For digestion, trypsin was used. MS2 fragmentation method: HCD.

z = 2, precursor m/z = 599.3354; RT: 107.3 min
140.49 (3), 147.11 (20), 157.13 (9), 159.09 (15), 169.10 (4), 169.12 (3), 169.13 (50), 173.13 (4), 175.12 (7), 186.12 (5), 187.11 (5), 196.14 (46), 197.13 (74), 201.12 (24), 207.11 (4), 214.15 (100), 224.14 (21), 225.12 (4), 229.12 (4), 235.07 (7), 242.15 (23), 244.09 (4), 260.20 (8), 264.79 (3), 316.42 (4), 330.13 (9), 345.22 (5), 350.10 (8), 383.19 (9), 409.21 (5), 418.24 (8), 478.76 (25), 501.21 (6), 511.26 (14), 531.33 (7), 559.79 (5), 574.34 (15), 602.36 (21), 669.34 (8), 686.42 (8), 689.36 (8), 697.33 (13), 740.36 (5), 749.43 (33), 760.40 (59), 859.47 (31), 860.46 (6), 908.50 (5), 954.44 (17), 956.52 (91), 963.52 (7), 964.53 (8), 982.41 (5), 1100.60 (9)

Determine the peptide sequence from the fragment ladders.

The precursor's neutral mass is 1196.656 Da, given m/z 599.3354 and charge 2+.

Stepping through the y ions from the C-terminus, beginning from water plus a proton (19.018):
y1 147.11: +128.09 = K
y2 260.20: +113.09 = L/I
y4 574.34: +314.14 = a gap, perhaps Q + W
y5 689.36: +115.02 = D
y6 760.40: +71.04 = A
y7 859.47: +99.07 = V
y8 956.52: +97.05 = P
Delta (MH+ - last y): 241.14 = a gap, perhaps L/I + Q

Result: <gap 241.14>PVAD<gap 314.14>LK, incomplete where a mass is shown. Mass does not tell L from I, so L stands for either.

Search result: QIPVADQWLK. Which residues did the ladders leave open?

241.14: QI, 241.143 by calculation
314.14: QW, 314.138 by calculation
Calculated mass 1196.655 Da; observed 1196.656 Da.

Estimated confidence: 99%
Annotation: 214.15: a(2), 956.52: y(8), 197.13: int PV, 760.40: y(6), 169.13: int PV-CO, 859.47: y(7), 478.76: y(8)²⁺, 242.15: b(2), 224.14: b(2)-H2O, 147.11: y(1), 159.09: Imm-W, 574.34: y(4), 697.33: int PVADQW, 383.19: int PVAD, 689.36: y(5), 260.20: y(2), 501.21: int ADQW, 225.12: b(2)-NH3, 244.09: int DQ